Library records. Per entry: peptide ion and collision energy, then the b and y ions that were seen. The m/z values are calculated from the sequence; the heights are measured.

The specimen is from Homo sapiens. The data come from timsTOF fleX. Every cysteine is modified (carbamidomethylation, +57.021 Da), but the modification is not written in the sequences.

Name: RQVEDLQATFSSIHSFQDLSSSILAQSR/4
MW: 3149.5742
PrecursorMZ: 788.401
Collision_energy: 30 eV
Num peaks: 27
390.21 28 y_3
461.25 57 y_4
474.76 57 y_9++
521.27 58 b_9++
574.33 100 y_5
588.81 20 y_11++
594.80 48 b_10++
628.30 25 b_5
687.41 46 y_6
726.38 61 y_13++
741.39 40 b_6
774.45 30 y_7
806.91 24 b_14++
838.42 15 y_15++
861.48 45 y_8
869.45 5 b_7
940.48 30 b_8
948.51 43 y_9
987.99 51 b_17++
1041.53 37 b_9
1045.50 45 b_18++
1102.04 35 b_19++
1141.57 39 y_21++
1145.56 27 b_20++
1176.62 12 y_11
1189.07 31 b_21++
1289.13 31 b_23++

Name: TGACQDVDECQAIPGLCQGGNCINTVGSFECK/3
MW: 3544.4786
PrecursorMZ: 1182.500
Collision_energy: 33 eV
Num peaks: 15
307.14 87 y_2
518.20 41 b_5
670.29 27 y_5
727.31 100 y_6
732.30 60 b_7
847.33 18 b_8
915.88 88 y_16++
927.42 8 y_8
972.42 74 y_17++
1041.47 47 y_9
1049.46 91 y_19++
1106.00 18 y_20++
1141.52 70 y_21++
1335.49 38 b_12
1448.58 35 b_13

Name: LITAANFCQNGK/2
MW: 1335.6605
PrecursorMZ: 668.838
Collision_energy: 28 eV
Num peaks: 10
399.26 81 b_4
606.27 100 y_5
753.33 77 y_6
867.38 36 y_7
891.44 44 b_8
938.41 46 y_8
1009.45 32 y_9
1019.50 82 b_9
1110.50 43 y_10
1133.54 43 b_10

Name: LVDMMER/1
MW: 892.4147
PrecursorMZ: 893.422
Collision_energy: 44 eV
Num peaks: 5
328.19 100 b_3
566.24 72 y_4
590.27 57 b_5
681.27 37 y_5
780.34 46 y_6